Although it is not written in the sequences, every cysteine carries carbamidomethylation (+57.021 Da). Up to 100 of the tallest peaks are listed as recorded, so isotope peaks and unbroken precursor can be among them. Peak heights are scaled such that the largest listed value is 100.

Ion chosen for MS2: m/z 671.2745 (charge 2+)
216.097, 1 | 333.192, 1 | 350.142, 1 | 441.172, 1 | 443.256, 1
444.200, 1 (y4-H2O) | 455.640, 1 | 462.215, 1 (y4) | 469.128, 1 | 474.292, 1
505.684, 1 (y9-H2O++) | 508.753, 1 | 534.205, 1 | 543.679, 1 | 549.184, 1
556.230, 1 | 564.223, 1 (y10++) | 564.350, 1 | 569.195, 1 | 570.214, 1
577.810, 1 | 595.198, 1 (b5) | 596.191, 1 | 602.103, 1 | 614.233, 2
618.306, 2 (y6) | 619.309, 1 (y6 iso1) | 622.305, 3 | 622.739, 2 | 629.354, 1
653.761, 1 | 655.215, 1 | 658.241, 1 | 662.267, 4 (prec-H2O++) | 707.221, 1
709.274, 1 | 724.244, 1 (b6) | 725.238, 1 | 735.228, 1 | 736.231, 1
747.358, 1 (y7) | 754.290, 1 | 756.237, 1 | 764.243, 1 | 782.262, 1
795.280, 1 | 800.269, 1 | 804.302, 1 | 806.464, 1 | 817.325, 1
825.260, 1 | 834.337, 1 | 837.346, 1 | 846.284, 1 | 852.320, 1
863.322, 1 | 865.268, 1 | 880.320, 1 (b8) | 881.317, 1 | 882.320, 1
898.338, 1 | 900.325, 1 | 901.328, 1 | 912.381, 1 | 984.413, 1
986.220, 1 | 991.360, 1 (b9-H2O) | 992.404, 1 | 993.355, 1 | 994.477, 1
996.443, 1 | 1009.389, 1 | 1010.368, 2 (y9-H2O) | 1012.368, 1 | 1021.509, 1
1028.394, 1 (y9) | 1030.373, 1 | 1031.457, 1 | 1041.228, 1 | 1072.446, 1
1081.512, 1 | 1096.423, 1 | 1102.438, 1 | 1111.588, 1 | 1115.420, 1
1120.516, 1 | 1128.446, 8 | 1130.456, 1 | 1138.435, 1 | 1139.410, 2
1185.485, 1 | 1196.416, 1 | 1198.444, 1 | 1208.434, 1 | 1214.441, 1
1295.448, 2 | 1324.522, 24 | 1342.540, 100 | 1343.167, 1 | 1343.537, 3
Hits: {"VDVEVEGVEEGK and an iron(III) ion in place of three protons (+52.911 Da), position not fixed by the fragments": 0.40}
Observed mass: 1340.534 Da

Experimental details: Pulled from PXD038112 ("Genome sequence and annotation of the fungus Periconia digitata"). Sample: Periconia digitata. Recorded for this sample: strain: Y3 (CNCM I-4278); material: mycelium. The proteins had been digested by trypsin. MS/MS acquired on timsTOF Pro.